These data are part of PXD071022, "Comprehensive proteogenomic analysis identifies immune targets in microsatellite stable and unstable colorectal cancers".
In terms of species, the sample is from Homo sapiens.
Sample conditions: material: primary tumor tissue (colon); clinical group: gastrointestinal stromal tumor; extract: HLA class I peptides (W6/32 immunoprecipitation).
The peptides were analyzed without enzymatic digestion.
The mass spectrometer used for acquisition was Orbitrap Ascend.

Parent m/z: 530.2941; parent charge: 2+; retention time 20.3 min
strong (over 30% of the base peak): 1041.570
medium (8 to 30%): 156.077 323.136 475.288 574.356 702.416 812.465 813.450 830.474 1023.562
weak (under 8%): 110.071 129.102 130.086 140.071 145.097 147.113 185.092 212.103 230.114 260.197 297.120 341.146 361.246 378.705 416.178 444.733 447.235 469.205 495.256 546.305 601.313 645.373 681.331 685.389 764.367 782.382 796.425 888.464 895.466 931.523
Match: QTQQVNTLK
Confidence: 99%
Close rivals: none
Formula: C44H78N14O16 | Calculated mass: 1058.5720 Da | Mass error: +1.5 ppm | Share of listed intensity explained: 41% | Cleavages seen: 8 of 8 | From protein: Rho-associated protein kinase 2 (ROCK2, O75116) | Position in protein: 813-821 | Organism: Homo sapiens | Residues whose order the peaks leave open: none
Labelled peaks: y1-H2O = 129.102, y1-NH3 = 130.086, y1 = 147.113, b2-H2O = 212.103, b2 = 230.114, y2 = 260.197, b3-NH3 = 341.146, y3 = 361.246, b4-NH3 = 469.205, y4 = 475.288, y5 = 574.356, b6-H2O = 681.331, y6-NH3 = 685.389, y6 = 702.416, b7-H2O = 782.382, y7-H2O = 812.465, y7-NH3 = 813.450, y7 = 830.474, b8-H2O = 895.466, y8 = 931.523
Further peaks fit a co-eluting peptide: ATDQVVYKH (2+, m/z 530.78): y1 = 156.077, b4 = 416.178, y3 = 447.235, y4 = 546.305, y5 = 645.373, y7 = 888.464